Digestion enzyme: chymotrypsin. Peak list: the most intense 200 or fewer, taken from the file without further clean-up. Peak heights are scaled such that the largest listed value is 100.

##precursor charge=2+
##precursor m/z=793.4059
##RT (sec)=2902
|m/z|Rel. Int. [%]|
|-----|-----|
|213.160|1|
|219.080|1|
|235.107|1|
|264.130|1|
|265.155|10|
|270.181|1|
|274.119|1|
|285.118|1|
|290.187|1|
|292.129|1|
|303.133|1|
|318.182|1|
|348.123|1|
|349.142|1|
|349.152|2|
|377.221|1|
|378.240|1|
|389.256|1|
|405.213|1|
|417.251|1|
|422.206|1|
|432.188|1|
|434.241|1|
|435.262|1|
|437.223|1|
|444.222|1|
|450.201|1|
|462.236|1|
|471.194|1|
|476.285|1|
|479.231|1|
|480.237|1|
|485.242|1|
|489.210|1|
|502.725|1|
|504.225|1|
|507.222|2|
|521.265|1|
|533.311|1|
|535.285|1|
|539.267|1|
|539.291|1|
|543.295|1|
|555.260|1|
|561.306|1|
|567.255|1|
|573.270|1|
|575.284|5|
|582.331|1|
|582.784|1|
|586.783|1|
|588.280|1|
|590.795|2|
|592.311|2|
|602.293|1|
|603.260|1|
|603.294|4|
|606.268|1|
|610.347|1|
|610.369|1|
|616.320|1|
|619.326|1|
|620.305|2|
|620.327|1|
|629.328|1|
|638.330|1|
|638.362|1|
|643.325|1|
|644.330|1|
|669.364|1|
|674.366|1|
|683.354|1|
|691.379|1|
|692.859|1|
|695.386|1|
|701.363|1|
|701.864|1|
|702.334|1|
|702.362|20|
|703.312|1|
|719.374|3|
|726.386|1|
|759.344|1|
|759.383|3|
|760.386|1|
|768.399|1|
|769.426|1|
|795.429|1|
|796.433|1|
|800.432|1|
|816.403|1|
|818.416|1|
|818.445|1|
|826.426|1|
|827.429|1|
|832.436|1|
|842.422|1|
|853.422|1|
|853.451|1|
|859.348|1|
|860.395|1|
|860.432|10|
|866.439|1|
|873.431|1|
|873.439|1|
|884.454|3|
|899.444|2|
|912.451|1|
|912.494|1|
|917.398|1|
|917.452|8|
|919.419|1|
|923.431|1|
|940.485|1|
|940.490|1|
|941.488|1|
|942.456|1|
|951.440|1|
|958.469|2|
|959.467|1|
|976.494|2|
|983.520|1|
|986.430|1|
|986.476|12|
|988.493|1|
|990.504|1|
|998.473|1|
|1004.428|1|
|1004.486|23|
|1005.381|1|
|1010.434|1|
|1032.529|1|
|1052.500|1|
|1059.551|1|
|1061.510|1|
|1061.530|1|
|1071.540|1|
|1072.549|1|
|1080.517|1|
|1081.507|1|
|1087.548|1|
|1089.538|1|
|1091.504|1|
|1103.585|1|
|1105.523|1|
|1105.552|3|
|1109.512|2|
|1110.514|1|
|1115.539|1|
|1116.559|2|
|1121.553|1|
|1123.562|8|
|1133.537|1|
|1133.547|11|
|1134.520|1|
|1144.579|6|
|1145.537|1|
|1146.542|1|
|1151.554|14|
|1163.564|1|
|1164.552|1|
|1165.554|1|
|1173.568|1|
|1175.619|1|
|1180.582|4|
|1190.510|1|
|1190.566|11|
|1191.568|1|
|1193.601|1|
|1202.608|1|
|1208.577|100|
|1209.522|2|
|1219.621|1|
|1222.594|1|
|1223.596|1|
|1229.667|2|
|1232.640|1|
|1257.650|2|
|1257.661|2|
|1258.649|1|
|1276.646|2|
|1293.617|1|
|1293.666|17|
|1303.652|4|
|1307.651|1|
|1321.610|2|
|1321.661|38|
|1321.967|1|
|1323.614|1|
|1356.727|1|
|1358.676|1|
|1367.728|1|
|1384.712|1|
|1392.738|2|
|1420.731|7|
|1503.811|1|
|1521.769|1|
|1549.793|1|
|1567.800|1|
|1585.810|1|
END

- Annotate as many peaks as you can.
  * 265.155 = y(2)
* 378.240 = y(3)
* 435.262 = y(4)
* 582.331 = y(5)
* 669.364 = y(6)
* 726.386 = y(7)
* 884.454 = y(9)
* 983.520 = y(10)
* 1367.728 = y(13)
* 219.080 = b(2)
* 348.123 = b(3)
* 504.225 = b(4)
* 603.294 = b(5)
* 702.362 = b(6)
* 759.383 = b(7)
* 860.432 = b(8)
* 917.452 = b(9)
* 1004.486 = b(10)
* 1151.554 = b(11)
* 1208.577 = b(12)
* 1321.661 = b(13)
* 1420.731 = b(14)
* 417.251 = y(4)-18
* 866.439 = y(9)-18
* 539.291 = b(5)-64
* 638.362 = b(6)-64
* 695.386 = b(7)-64
* 796.433 = b(8)-64
* 842.422 = b(8)-18
* 422.206 = b(8)-17^2+
* 853.451 = b(9)-64
* 899.444 = b(9)-18
* 940.490 = b(10)-64
* 986.476 = b(10)-18
* 1133.547 = b(11)-18
* 1134.520 = b(11)-17
* 1144.579 = b(12)-64
* 1190.566 = b(12)-18
* 1257.661 = b(13)-64
* 1303.652 = b(13)-18
* 1356.727 = b(14)-64
* 701.864 = b(14)-18^2+
* 674.366 = a(6)
* 832.436 = a(8)
* 976.494 = a(10)
* 1123.562 = a(11)
* 1180.582 = a(12)
* 1293.666 = a(13)
* 1392.738 = a(14)
* 1585.810 = parent
* 213.160 = int(IV)
* 235.107 = int(SF)
* 270.181 = int(GIV)
* 274.119 = int(GSF-18)
* 292.129 = int(GSF)
* 303.133 = int(GTGS)
* 318.182 = int(FGI)
* 349.152 = int(GSFG)
* 405.213 = int(SFGI)
* 760.386 = b(7) isotope
* 941.488 = b(10)-64 isotope
* 1191.568 = b(12)-18 isotope

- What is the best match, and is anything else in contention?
  M[Oxidation]AERVVGTGSFGIVF
Confidence: very strong

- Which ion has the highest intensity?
  Peak at m/z 1208.577, assigned b(12): the first 12 residues (MAERVVGTGSFG), charge 1+.

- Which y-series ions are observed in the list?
  y2, y3, y4, y5, y6, y7, y9, y10 and y13.

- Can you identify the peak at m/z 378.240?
  You are looking at y(3) at m/z 378.240, which corresponds to the last 3 residues (IVF), charge 1+.